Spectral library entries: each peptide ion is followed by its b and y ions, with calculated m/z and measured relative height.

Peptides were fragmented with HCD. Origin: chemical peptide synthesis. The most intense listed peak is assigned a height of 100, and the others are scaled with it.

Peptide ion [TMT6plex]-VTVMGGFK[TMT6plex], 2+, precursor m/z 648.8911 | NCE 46
329.239 <79%> [b1];
376.276 <36%> [y1];
430.286 <100%> [b2];
523.344 <12%> [y2];
529.355 <37%> [b3];
580.366 <15%> [y3];
637.387 <28%> [y4];
660.395 <12%> [b4];
717.417 <11%> [b5];
768.428 <22%> [y5];
774.438 <9%> [b6];
867.496 <5%> [y6];
968.544 <9%> [y7]

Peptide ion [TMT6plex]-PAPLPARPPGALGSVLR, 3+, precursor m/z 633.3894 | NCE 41
175.119 <100%> [y1];
288.203 <7%> [y2];
398.260 <85%> [b2];
435.264 <13%> [y9^2];
466.798 <21%> [b7^2];
483.790 <25%> [y10^2];
531.325 <7%> [y5];
608.397 <64%> [b4];
627.880 <13%> [b11^2];
644.409 <7%> [y6];
645.886 <18%> [y13^2];
712.932 <10%> [b13^2];
715.446 <10%> [y7];
750.954 <52%> [y15^2];
756.448 <48%> [b14^2];
772.468 <18%> [y8];
776.487 <10%> [b6];
786.473 <13%> [y16^2];
862.525 <21%> [b16^2];
869.520 <36%> [y9];
966.573 <71%> [y10]

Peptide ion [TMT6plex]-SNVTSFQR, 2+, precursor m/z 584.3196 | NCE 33
175.119 <100%> [y1];
303.178 <4%> [y2];
317.202 <21%> [b1];
431.245 <28%> [b2];
450.246 <6%> [y3];
530.314 <44%> [b3];
537.278 <12%> [y4];
631.361 <47%> [b4];
638.326 <26%> [y5];
718.393 <83%> [b5];
737.394 <16%> [y6];
851.437 <23%> [y7];
865.462 <55%> [b6];
993.520 <44%> [b7]

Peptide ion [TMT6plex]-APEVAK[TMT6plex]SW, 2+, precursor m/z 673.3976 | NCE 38
205.097 <1%> [y1];
301.207 <100%> [b1];
398.260 <3%> [b2];
523.298 <6%> [y7^2];
527.303 <19%> [b3];
527.837 <16%> [b6^2];
571.353 <12%> [b7^2];
626.371 <13%> [b4];
649.387 <18%> [y3];
697.408 <11%> [b5];
720.424 <22%> [y4];
819.493 <16%> [y5];
948.535 <6%> [y6];
1045.588 <71%> [y7]

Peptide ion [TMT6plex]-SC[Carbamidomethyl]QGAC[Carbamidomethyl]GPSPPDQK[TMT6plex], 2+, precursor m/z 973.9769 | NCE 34
317.202 <9%> [b1];
376.276 <24%> [y1];
477.233 <11%> [b2];
504.334 <100%> [y2];
605.291 <18%> [b3];
619.361 <5%> [y3];
662.313 <13%> [b4];
716.414 <14%> [y4];
733.350 <27%> [b5];
813.467 <93%> [y5];
815.879 <2%> [y13^2];
893.381 <30%> [b6];
900.499 <5%> [y6];
950.402 <25%> [b7];
997.552 <14%> [y7];
1047.455 <2%> [b8];
1054.573 <21%> [y8];
1134.487 <42%> [b9];
1214.604 <10%> [y9];
1285.641 <3%> [y10];
1342.662 <6%> [y11];
1443.619 <20%> [b12];
1470.721 <1%> [y12];
1571.678 <2%> [b13];
1630.751 <1%> [y13]

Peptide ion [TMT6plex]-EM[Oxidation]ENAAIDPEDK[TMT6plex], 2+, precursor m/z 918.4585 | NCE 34
359.213 <12%> [b1];
376.276 <42%> [y1];
491.303 <11%> [y2];
506.248 <2%> [b2];
620.345 <1%> [y3];
635.291 <3%> [b3];
717.398 <100%> [y4];
749.334 <3%> [b4];
820.371 <4%> [b5];
832.425 <9%> [y5];
891.408 <5%> [b6];
945.509 <4%> [y6];
1004.492 <3%> [b7];
1016.546 <4%> [y7];
1087.583 <2%> [y8];
1119.519 <12%> [b8];
1201.626 <1%> [y9]

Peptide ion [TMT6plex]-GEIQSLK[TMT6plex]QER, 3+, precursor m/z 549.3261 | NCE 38
175.119 <100%> [y1];
287.192 <7%> [b1];
304.162 <6%> [y2];
395.243 <4%> [y4^2];
416.234 <38%> [b2];
432.220 <5%> [y3];
451.785 <5%> [y5^2];
495.301 <8%> [y6^2];
529.318 <29%> [b3];
559.330 <7%> [y7^2];
607.879 <29%> [b7^2];
615.872 <18%> [y8^2];
657.377 <10%> [b4];
671.908 <13%> [b8^2];
680.393 <3%> [y9^2];
736.430 <35%> [b9^2];
744.409 <41%> [b5];
789.478 <2%> [y4];
857.493 <3%> [b6];
902.562 <1%> [y5];
989.594 <3%> [y6];
1117.653 <1%> [y7]

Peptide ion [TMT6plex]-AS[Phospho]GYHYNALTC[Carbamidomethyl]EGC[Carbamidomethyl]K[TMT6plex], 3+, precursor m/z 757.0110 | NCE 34
301.207 <3%> [b1];
376.276 <22%> [y1];
413.178 <34%> [b5^2];
441.704 <6%> [y5^2];
468.206 <4%> [b2];
492.228 <3%> [y6^2];
494.710 <14%> [b6^2];
536.306 <13%> [y2];
551.731 <85%> [b7^2];
587.250 <100%> [b8^2];
593.328 <56%> [y3];
643.792 <17%> [b9^2];
688.290 <11%> [b4];
722.370 <32%> [y4];
791.371 <4%> [y11^2];
825.349 <12%> [b5];
838.852 <3%> [b12^2];
867.363 <2%> [b13^2];
882.401 <41%> [y5];
983.449 <51%> [y6];
1096.533 <12%> [y7];
1167.570 <8%> [y8];
1281.613 <5%> [y9]

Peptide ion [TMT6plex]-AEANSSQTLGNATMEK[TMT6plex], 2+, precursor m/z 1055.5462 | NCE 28
301.207 <30%> [b1];
376.276 <90%> [y1];
430.250 <58%> [b2];
501.287 <34%> [b3];
505.318 <38%> [y2];
615.330 <37%> [b4];
636.359 <35%> [y3];
702.362 <34%> [b5];
737.406 <37%> [y4];
789.394 <29%> [b6];
808.444 <30%> [y5];
905.446 <5%> [y15^2];
917.453 <40%> [b7];
922.487 <19%> [y6];
979.508 <100%> [y7];
1018.500 <41%> [b8];
1092.592 <37%> [y8];
1131.584 <53%> [b9];
1188.606 <14%> [b10];
1193.640 <31%> [y9];
1302.649 <19%> [b11];
1321.698 <17%> [y10];
1373.686 <19%> [b12];
1408.730 <21%> [y11];
1474.734 <9%> [b13];
1495.762 <15%> [y12];
1605.774 <6%> [b14];
1609.805 <10%> [y13];
1680.842 <10%> [y14];
1734.817 <11%> [b15]

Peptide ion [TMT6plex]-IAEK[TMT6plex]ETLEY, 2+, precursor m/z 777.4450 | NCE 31
182.081 <1%> [y1];
343.254 <26%> [b1];
414.291 <10%> [b2];
450.800 <7%> [b4^2];
515.321 <29%> [b5^2];
543.334 <14%> [b3];
565.845 <47%> [b6^2];
622.387 <49%> [b7^2];
686.908 <100%> [b8^2];
900.592 <1%> [b4];
1011.556 <7%> [y6];
1029.635 <2%> [b5];
1130.682 <2%> [b6];
1140.599 <4%> [y7];
1211.636 <19%> [y8]

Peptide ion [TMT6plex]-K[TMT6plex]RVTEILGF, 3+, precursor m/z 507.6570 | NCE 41
166.086 <34%> [y1];
223.108 <13%> [y2];
372.268 <3%> [b2^2];
472.326 <5%> [b4^2];
536.848 <100%> [b5^2];
593.390 <18%> [b6^2];
649.932 <4%> [b7^2];
678.442 <3%> [b8^2];
1072.688 <4%> [b5]

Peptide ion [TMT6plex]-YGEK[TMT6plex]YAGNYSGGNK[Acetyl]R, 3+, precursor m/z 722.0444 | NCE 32
175.119 <77%> [y1];
345.224 <8%> [y2];
393.234 <46%> [b1];
450.255 <8%> [b2];
459.267 <3%> [y3];
468.781 <51%> [b4^2];
516.289 <8%> [y4];
550.313 <71%> [b5^2];
573.310 <31%> [y5];
579.298 <30%> [b3];
585.832 <97%> [b6^2];
614.342 <41%> [b7^2];
660.342 <51%> [y6];
671.364 <100%> [b8^2];
752.895 <59%> [b9^2];
793.418 <37%> [y12^2];
796.411 <30%> [b10^2];
823.406 <20%> [y7];
824.922 <15%> [b11^2];
853.433 <19%> [b12^2];
857.939 <4%> [y13^2];
886.450 <54%> [y14^2];
910.454 <34%> [b13^2];
937.449 <10%> [y8];
994.470 <36%> [y9];
995.507 <50%> [b14^2];
1065.507 <19%> [y10];
1228.571 <7%> [y11]

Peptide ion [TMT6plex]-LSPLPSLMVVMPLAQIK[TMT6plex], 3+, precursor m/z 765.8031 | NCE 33
343.254 <1%> [b1];
376.276 <23%> [y1];
430.286 <2%> [b2];
449.800 <26%> [y6^2];
489.360 <17%> [y2];
515.320 <7%> [y7^2];
617.418 <16%> [y3];
640.423 <24%> [b4];
688.456 <19%> [y4];
801.540 <7%> [y5];
824.508 <10%> [b6];
898.592 <100%> [y6];
937.592 <22%> [b7];
1029.633 <22%> [y7];
1068.632 <24%> [b8];
1128.701 <10%> [y8];
1167.701 <12%> [b9];
1227.770 <3%> [y9];
1266.769 <12%> [b10];
1397.810 <11%> [b11]

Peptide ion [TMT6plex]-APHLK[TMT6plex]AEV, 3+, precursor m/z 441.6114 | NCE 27
268.163 <100%> [b3^2];
301.207 <13%> [b1];
318.166 <3%> [y3];
324.705 <23%> [b4^2];
394.758 <3%> [y5^2];
398.260 <21%> [b2];
503.334 <26%> [b5^2];
511.813 <8%> [y7^2];
535.319 <41%> [b3];
538.853 <8%> [b6^2];
603.374 <10%> [b7^2];
675.424 <31%> [y4];
788.508 <21%> [y5]